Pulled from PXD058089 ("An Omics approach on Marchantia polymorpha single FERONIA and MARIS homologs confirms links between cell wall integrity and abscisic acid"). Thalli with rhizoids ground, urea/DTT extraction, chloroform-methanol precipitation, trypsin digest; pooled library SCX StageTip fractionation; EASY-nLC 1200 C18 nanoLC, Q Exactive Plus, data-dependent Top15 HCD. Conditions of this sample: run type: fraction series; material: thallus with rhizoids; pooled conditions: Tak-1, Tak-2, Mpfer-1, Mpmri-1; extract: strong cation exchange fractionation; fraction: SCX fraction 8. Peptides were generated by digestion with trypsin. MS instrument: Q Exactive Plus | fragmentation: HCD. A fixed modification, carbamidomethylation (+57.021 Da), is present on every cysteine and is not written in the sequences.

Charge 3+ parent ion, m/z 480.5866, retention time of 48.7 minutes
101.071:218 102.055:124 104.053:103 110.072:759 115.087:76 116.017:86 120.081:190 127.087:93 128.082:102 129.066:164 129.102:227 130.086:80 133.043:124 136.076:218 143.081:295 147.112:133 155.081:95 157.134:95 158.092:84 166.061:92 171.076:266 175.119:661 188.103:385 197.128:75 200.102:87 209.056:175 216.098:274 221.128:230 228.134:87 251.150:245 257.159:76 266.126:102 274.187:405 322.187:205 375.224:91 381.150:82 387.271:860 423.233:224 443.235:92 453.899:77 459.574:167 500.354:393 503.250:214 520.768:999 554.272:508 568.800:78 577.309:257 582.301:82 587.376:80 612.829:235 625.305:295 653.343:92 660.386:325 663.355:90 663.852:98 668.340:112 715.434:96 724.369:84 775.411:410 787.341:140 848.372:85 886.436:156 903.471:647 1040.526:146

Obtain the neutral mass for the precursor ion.
1438.738 Da, which is the difference m/z − 1.00728 multiplied by 3.

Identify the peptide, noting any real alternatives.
{"NTALHQDCLLVR": "99%"}

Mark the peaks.
175.12: y1, 274.19: y2, 387.27: y3, 500.35: y4, 660.39: y5, 775.41: y6, 903.47: y7, 1040.53: y8, 520.77: y8^2+, 577.31: y9^2+, 612.83: y10^2+, 663.36: y11^2+, 216.10: b2, 158.09: y1-17, 257.16: y2-17, 886.44: y7-17, 443.24: y7-18^2+, 568.80: y9-17^2+, 188.10: a2, 251.15: int LH, 266.13: int HQ, 322.19: int ALH, 381.15: int HQD, 423.23: int TALH, 101.07: Imm-Q, 110.07: Imm-H, 133.04: Imm-C(cam), 663.85: y11^2+ 13C

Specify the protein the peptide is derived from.
Uncharacterized protein (AXG93_412s1210, A0A176VPJ4), residues 1207 to 1218; number of other genes with the same peptide: 1.